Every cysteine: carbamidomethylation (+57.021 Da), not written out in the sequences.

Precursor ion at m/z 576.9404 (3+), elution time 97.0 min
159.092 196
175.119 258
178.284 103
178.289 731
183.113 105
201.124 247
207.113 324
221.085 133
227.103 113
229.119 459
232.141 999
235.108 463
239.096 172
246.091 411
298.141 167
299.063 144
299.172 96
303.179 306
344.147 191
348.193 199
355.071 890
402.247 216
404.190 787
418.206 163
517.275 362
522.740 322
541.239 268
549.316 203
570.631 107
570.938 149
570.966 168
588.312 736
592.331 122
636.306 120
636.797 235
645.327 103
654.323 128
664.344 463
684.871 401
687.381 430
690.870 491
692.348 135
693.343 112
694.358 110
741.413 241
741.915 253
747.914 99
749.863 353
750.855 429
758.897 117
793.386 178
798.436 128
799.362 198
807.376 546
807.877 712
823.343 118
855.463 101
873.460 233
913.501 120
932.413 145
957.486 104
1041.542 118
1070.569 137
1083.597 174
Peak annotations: y1+ (175.119) | y2+ (303.179) | y3+ (402.247) | y4+ (549.316) | y5+ (664.344) | y6+ (793.386) | y10++ (636.797) | y11++ (693.343) | y12++ (750.855) | b2+ (229.119) | b3+ (344.147) | b7+ (823.343) | y13-H2O++ (799.362) | a2+ (201.124) | precursor-H2O+++ (570.938)
Best candidate: IDDIDLNLEDFVQR + an aluminium ion in place of three protons (+23.958 Da) (site open)
Probability: 90%
Source protein: Methionine--tRNA ligase (metG, Q8X7E7)
Protein positions: 368-381
Protein's organism: Escherichia coli
Precursor neutral mass: 1727.799 Da

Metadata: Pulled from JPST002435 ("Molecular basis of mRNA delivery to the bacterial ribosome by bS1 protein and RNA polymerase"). Sample: Escherichia coli. Sample details: fraction: peptide SEC fraction 10. For digestion, trypsin was used. Run on Orbitrap Fusion Lumos, fragmented with HCD.